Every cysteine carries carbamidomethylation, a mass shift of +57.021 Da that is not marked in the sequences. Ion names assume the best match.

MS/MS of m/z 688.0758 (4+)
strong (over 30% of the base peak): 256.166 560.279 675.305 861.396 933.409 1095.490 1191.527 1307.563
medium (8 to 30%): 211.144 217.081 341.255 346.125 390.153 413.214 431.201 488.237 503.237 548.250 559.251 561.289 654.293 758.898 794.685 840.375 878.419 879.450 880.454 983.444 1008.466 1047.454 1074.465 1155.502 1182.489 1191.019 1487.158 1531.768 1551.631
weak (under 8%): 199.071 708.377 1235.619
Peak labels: {"SE-H2O internal": 199.071, "SE internal": 217.081, "b3": 256.166, "SEE internal": 346.125, "y3": 413.214, "y6 2+": 431.201, "y8 2+": 548.250, "WKED internal": 559.251, "y4": 560.279, "y10 2+": 654.293, "y5": 675.305, "y13 2+": 840.375, "y6": 861.396, "y14 2+": 933.409, "y7": 1008.466, "y16 2+": 1047.454, "y8": 1095.490, "y18 2+": 1155.502, "y19-NH3 2+": 1182.489, "y19 2+": 1191.019, "y19 2+ M+1": 1191.527, "y10": 1307.563, "y12": 1551.631}
ID: LAALASEEVWKEDPDSFWDFHEK (0.99)
Modifications: none; Calculated monoisotopic mass: 2748.2708 Da; Error: +1.2 ppm; Source protein: Disulfide bond formation protein D (bdbD, O32218); Position in protein: 109-131; Precursor neutral mass: 2748.274 Da; Order taken from the database: L1-A3, S6-E7, E8-V9, E12-D13, P14-D15, H21-K23

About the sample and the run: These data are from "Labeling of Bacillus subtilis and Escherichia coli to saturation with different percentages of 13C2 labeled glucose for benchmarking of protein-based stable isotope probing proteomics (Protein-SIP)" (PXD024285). The study's record names Escherichia coli and Bacillus subtilis subsp. subtilis 6051-HGW. Sample details: strain: ATCC 6051; material: cells; medium: Bacillus minimal medium with glucose; treatment: glucose-2-13C labeling; dose: 0% 13C2 glucose (natural abundance). The protease here was trypsin. How were the spectra acquired? On Q Exactive Plus, using HCD.